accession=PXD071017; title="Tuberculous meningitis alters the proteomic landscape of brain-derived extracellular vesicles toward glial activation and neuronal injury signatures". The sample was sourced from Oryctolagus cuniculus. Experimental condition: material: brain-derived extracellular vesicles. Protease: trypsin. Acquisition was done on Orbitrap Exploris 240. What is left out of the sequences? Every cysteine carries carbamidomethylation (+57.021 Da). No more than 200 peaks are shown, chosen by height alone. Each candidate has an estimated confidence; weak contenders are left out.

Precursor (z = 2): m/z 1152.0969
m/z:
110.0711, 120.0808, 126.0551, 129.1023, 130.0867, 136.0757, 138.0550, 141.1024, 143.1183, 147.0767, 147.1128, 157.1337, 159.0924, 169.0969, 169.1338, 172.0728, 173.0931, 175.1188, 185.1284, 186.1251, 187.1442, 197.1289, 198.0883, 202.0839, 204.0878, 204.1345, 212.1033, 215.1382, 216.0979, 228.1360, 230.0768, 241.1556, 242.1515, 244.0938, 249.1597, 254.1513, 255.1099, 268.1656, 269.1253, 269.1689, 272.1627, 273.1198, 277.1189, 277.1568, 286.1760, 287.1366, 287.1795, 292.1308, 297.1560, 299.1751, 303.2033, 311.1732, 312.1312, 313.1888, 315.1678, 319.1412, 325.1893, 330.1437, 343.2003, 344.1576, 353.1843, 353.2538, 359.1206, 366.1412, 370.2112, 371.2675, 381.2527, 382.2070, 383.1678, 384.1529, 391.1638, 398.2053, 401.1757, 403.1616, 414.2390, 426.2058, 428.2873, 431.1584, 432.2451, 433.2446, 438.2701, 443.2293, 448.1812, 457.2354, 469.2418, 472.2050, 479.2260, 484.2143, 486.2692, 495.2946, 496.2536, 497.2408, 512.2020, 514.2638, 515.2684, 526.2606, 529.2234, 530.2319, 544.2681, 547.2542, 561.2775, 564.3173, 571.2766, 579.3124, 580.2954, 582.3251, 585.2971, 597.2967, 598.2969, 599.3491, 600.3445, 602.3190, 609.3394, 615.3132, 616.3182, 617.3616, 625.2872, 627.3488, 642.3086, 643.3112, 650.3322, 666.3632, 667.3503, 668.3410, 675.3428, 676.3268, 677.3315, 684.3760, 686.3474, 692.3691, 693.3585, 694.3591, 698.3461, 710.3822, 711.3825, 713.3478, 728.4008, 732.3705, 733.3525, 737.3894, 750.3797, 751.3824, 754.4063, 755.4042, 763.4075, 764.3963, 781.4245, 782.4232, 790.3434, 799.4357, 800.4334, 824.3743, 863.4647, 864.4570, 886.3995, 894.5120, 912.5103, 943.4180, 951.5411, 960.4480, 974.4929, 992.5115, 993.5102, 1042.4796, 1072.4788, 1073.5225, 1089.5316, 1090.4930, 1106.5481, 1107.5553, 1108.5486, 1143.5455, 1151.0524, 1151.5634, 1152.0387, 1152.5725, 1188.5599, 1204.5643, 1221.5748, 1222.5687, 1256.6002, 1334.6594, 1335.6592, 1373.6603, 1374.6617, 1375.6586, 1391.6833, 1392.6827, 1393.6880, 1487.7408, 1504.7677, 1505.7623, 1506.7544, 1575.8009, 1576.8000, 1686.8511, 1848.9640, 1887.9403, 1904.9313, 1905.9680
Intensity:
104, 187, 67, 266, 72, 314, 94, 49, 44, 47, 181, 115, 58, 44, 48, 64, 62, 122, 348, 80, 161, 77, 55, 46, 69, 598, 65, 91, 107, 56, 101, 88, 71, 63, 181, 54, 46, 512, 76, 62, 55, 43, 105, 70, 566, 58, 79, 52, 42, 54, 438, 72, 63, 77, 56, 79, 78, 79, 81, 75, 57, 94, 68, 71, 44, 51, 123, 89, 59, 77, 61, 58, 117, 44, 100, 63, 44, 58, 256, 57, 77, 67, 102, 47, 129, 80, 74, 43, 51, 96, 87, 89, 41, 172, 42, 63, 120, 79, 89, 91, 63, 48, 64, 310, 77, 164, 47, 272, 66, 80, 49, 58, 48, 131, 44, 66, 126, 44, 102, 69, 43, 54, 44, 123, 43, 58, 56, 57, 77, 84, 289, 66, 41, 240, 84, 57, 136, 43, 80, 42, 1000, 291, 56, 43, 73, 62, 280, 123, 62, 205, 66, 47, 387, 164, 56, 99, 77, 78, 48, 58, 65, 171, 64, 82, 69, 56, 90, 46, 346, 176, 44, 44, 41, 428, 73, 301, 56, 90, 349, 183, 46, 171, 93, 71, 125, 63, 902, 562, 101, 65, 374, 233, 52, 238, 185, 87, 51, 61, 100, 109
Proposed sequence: LATLGGSQALGLDNEIGNFEVGK
P(correct): 99%
PTMs: none
Elemental formula: C100H163N27O35
Calculated monoisotopic mass: 2302.1805 Da
Error: -0.5 ppm
Interpreted peaks:
120.0808,immonium F
129.1023,y1-H2O
130.0867,y1-NH3
147.1128,y1
157.1337,a2
172.0728,int. GN
173.0931,int. AT
185.1284,b2
186.1251,y2-H2O
187.1442,int. TL-CO
197.1289,int. TL-H2O
198.0883,int. SQ-H2O
202.0839,int. GGS
204.1345,y2
215.1382,int. TL
216.0979,int. SQ
228.1360,int. LGG
230.0768,int. DN
242.1515,int. ALG
244.0938,int. NE
254.1513,int. TLG-H2O
255.1099,int. GSQ-H2O
268.1656,b3-H2O
269.1253,int. SQA-H2O
269.1689,b3-H2O+i
272.1627,int. TLG
273.1198,int. GSQ
277.1189,int. FE
286.1760,b3
287.1366,int. SQA
287.1795,b3+i
303.2033,y3
313.1888,int. QAL
315.1678,int. LGGS
319.1412,int. GNF
330.1437,int. GGSQ
343.2003,int. ATLG
344.1576,int. GSQA
359.1206,int. DNE
370.2112,int. QALG
381.2527,b4-H2O
391.1638,int. NFE
414.2390,y4-H2O
432.2451,y4
433.2446,y4+i
438.2701,b5-H2O
448.1812,int. GNFE
472.2050,int. LDNE
495.2946,b6-H2O
579.3124,y5
582.3251,b7-H2O
675.3428,y6-H2O
676.3268,y6-NH3
693.3585,y6
694.3591,y6+i
710.3822,b8-H2O
711.3825,b8-H2O+i
728.4008,b8
732.3705,y7-H2O
733.3525,y7-NH3
750.3797,y7
751.3824,y7+i
781.4245,b9-H2O
782.4232,b9-H2O+i
799.4357,b9
800.4334,b9+i
863.4647,y8
894.5120,b10-H2O
912.5103,b10
974.4929,y9-H2O
992.5115,y9
993.5102,y9+i
1089.5316,y10-NH3
1106.5481,y10
1107.5553,y10+i
1221.5748,y11
1222.5687,y11+i
1334.6594,y12
1335.6592,y12+i
1373.6603,y13-H2O
1374.6617,y13-NH3
1375.6586,y13-NH3+i
1391.6833,y13
1392.6827,y13+i
1393.6880,y13+2i
1487.7408,y14-NH3
1504.7677,y14
1505.7623,y14+i
1506.7544,y14+2i
1575.8009,y15
1576.8000,y15+i
1686.8511,y16-NH3
1904.9313,y19